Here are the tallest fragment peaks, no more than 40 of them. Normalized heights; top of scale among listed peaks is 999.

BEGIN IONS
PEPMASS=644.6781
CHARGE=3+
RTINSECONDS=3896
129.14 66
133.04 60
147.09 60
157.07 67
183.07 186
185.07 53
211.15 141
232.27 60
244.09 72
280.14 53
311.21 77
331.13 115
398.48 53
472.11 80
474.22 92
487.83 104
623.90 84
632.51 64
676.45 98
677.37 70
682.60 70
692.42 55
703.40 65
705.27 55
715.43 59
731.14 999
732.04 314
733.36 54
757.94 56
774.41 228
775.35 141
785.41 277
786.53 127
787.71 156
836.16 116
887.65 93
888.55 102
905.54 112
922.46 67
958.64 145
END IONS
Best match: SSSPLPTVQLHPQSPTAGK
Probability correct: 90%
Modified residues: none
Formula: C84H138N24O28
Calculated mass: 1931.0112 Da
Share of listed intensity explained: 49%
From protein: Protocadherin-7 (PCDH7, O60245)
Taxon: Homo sapiens
Residues the ladder does not order: T7-L10, P12-K19
Explained peaks: [(129.14, "y1-H2O"), (157.07, "b2-H2O"), (244.09, "b3-H2O"), (331.13, "a4"), (472.11, "b5"), (487.83, "y14+++"), (682.60, "y13++"), (731.14, "y14++"), (785.41, "y8"), (786.53, "y8 iso1"), (787.71, "y15++"), (836.16, "y16++"), (905.54, "y9-NH3"), (922.46, "y9")]

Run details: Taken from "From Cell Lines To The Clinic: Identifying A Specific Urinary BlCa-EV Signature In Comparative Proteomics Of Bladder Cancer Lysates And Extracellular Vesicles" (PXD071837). Taxon: Homo sapiens. The enzyme used for digestion was trypsin. Instrument used: Orbitrap Eclipse. Fragmentation used: HCD. Fragment tolerance: 0.5 m/z.